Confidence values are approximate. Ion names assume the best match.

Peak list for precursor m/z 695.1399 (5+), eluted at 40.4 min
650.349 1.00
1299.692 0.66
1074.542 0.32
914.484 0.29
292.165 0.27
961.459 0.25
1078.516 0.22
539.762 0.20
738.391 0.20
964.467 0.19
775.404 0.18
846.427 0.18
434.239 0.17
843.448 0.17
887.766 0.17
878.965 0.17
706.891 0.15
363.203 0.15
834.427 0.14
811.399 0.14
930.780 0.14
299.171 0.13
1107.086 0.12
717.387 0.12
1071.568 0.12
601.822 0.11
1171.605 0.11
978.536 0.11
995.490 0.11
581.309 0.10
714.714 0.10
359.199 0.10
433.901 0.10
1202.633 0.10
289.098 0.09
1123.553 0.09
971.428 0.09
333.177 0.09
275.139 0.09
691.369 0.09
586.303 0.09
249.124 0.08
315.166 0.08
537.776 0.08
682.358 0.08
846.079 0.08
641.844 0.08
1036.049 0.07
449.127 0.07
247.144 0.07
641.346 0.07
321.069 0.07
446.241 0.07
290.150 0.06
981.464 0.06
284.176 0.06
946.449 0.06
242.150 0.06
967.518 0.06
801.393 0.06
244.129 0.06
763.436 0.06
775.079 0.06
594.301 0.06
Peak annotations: 333.18 (y3+ +EGK), 717.39 (y6+ +LRD), 359.20 (y6++), 846.43 (y7+ +E), 961.46 (y8+ +D), 1074.54 (y9+ +L), 537.78 (y9++), 1202.63 (y10+ +K), 601.82 (y10++), 1299.69 (y11+ +P), 650.35 (y11++), 433.90 (y11+++), 706.89 (y12++ +L), 763.44 (y13++ +L), 843.45 (y14++ +C[Carbamidomethyl]), 878.97 (y15++ +A), 914.48 (y16++ +A), 978.54 (y17++ +K), 1036.05 (y18++ +D), 1071.57 (y19++ +A), 714.71 (y19+++), 1107.09 (y20++ +A), 738.39 (y20+++), 834.43 (y22+++ +C[Carbamidomethyl]Q), 887.77 (y23+++ +C[Carbamidomethyl]), 930.78 (y24+++ +E), 964.47 (y25+++ +T), 292.17 (b2+ +YK), 363.20 (b3+ +A), 434.24 (b4+ +A), 581.31 (b5+ +F), 682.36 (b6+ +T), 811.40 (b7+ +E), 971.43 (b8+ +C[Carbamidomethyl]), 315.17 (y3-H2O+), 641.35 (y11-H2O++), 275.14 (b2-NH3+), 244.13 (int(DK)), 249.12 (int(FT)), 289.10 (int(C[Carbamidomethyl]Q)), 290.15 (int(AAF)), 321.07 (int(C[Carbamidomethyl]C[Carbamidomethyl])), 449.13 (int(C[Carbamidomethyl]C[Carbamidomethyl]Q)), 641.84 (y11-H2O++ isotope)
Sequence: YKAAFTEC[Carbamidomethyl]C[Carbamidomethyl]QAADKAAC[Carbamidomethyl]LLPKLDELRDEGK - near certain
PTMs: carbamidomethylation on C8, carbamidomethylation on C9 and carbamidomethylation on C17; Theoretical neutral mass: 3470.6632 Da; Precursor mass error: -0.0 ppm; Backbone bonds with an ion: 23 of 29; Protein match: Albumin (ALB, P02768); Organism: Homo sapiens

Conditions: Source species: Homo sapiens. The sample: strain: primary adipose-derived stem cells; medium: StemPro E8 serum- and albumin-free medium; time: 24 h preconditioning; method: nanoUPLC C18 reversed phase, Q Exactive Plus, positive mode, label-free. Enzymatic digestion was performed using trypsin. Which fragmentation method? HCD.